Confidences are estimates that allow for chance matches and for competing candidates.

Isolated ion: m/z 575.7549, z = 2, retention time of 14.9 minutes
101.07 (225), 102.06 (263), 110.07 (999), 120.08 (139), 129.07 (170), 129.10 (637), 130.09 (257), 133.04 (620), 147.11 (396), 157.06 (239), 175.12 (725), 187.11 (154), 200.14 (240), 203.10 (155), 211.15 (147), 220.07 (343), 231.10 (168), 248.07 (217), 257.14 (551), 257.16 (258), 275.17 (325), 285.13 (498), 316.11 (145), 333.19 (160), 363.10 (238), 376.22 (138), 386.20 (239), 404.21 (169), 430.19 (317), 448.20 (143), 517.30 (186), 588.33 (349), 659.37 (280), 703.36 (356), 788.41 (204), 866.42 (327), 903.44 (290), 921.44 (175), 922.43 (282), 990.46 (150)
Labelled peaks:
mz,ion
147.11,y1
275.17,y2
404.21,y3
517.30,y4
588.33,y5
659.37,y6
788.41,y7
903.44,y8
990.46,y9
248.07,b2
363.10,b3
129.10,y1-H2O
130.09,y1-NH3
257.16,y2-H2O
386.20,y3-H2O
133.04,a1
220.07,a2
316.11,internal DEA
101.07,imm Q
102.06,imm E
Candidate: C(cam)SDEAALEQK
Confidence: firm
Mods: carbamidomethylation on C1
Formula: C45H75N13O20S
Monoisotopic mass: 1149.4972 Da
Precursor error: -1.7 ppm
Order not fixed by the main ion series: none

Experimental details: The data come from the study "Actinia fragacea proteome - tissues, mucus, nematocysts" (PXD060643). Origin (species): Actinia fragacea. Sample details: material: nematocysts; extract: SDT buffer protein extract, trypsin digest. Protein digestion was performed with trypsin. Measurements were performed with Q Exactive HF as the instrument.